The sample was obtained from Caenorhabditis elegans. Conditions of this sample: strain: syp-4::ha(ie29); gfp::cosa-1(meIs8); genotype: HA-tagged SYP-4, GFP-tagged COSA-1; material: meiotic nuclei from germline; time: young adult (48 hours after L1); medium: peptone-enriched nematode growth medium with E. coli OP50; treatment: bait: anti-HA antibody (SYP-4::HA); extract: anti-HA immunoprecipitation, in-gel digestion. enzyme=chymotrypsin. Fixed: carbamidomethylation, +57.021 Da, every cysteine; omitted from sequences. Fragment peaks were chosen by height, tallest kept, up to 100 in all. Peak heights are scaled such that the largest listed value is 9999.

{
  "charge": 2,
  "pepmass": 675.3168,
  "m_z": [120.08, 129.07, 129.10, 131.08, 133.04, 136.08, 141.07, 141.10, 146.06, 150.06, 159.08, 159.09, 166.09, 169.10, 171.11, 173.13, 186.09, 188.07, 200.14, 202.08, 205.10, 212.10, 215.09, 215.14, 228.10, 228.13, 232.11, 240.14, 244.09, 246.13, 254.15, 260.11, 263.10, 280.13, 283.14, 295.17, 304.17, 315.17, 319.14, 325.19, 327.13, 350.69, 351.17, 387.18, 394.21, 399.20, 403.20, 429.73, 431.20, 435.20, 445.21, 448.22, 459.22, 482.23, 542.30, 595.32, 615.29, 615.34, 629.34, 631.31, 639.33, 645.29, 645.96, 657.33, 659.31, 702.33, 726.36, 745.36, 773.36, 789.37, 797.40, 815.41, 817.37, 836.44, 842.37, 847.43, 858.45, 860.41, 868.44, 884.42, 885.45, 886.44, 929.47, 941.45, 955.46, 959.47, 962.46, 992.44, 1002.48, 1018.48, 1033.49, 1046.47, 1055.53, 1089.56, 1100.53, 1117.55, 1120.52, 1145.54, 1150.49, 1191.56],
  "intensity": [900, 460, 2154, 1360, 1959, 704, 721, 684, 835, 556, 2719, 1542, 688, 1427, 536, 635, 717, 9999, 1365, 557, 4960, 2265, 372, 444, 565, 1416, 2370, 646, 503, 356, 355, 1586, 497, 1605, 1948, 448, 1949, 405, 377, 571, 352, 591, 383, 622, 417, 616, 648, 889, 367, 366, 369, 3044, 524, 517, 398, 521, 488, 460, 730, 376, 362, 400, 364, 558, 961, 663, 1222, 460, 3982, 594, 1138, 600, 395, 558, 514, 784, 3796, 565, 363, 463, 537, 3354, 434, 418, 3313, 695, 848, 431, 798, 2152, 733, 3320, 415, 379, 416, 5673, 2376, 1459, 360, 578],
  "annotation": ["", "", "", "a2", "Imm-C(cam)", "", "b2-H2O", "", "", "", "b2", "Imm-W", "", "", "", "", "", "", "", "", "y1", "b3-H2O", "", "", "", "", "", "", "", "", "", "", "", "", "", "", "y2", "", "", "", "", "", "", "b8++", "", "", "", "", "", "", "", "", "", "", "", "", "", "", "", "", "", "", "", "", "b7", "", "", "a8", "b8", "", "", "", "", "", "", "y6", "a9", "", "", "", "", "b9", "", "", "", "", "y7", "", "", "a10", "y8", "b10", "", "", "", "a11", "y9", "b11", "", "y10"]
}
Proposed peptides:
  ASASADRNICVW - 0.99
Explained intensity: 43%; Cleavages seen: 10 of 11; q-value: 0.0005; Source protein: WD_REPEATS_REGION domain-containing protein (thoc-3, P91867); Species: Caenorhabditis elegans; Precursor neutral mass: 1348.619 Da